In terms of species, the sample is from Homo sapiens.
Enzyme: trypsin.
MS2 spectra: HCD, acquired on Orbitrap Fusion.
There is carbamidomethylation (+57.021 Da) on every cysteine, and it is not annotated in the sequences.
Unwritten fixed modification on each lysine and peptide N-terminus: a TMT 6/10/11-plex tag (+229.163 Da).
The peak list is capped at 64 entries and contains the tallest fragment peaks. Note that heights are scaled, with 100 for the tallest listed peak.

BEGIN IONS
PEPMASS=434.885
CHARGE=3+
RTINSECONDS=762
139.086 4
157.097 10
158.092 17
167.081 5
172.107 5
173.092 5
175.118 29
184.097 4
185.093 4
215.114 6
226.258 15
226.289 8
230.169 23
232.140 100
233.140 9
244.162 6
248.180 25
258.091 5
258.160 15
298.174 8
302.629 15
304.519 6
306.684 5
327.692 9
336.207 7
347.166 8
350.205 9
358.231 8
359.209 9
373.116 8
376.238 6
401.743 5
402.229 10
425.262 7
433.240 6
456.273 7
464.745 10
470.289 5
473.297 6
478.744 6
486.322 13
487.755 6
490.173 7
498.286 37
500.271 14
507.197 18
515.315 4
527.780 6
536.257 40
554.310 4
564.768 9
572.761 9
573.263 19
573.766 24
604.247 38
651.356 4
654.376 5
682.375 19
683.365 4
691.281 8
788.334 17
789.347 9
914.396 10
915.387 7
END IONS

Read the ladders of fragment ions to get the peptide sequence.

With m/z 434.885 and charge 3+, the precursor has a neutral mass of 1301.633 Da.

y ions: C-terminus first, starting mass water plus a proton (19.018):
y1 175.118: +156.100 = R
y2 232.140: +57.022 = G
y3 347.166: +115.026 = a mass that would fit D
y4 507.197: +160.031 = C(+57.02)
y5 604.247: +97.050 = P
y6 691.281: +87.034 = S
y7 788.334: +97.053 = P
Gap between the last y ion and the whole peptide (MH+): 514.31 = a gap that may be E + R, or V + W, after taking off the terminal +229.16 (this step gives no order)

We read the b series from the N-terminus, starting from a proton (1.007):
b1 359.209: +358.202 = E with the terminal +229.16
b2 515.315: +156.106 = R

Partial sequence: ERPSPC<gap 115.026>GR.

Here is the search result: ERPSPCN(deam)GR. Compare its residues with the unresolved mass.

115.026 = N(deam) (calculated 115.027)
Total: 1301.635 Da calculated, 1301.633 Da from the precursor.

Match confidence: 99%
Assignments: 175.118 (y1); 232.140 (y2); 347.166 (y3); 507.197 (y4); 604.247 (y5); 302.629 (y5^2+); 691.281 (y6); 788.334 (y7); 359.209 (b1); 515.315 (b2); 258.160 (b2^2+); 306.684 (b3^2+); 350.205 (b4^2+); 478.744 (b6^2+); 536.257 (b7^2+); 564.768 (b8^2+); 158.092 (y1-NH3); 215.114 (y2-NH3); 490.173 (y4-NH3); 498.286 (b2-NH3); 298.174 (b3-NH3^2+); 682.375 (b4-NH3); 157.097 (int. PS-CO); 167.081 (int. PS-H2O); 185.093 (int. PS); 258.091 (int. PC); 373.116 (int. PCN(deam)); 230.169 (intact tag)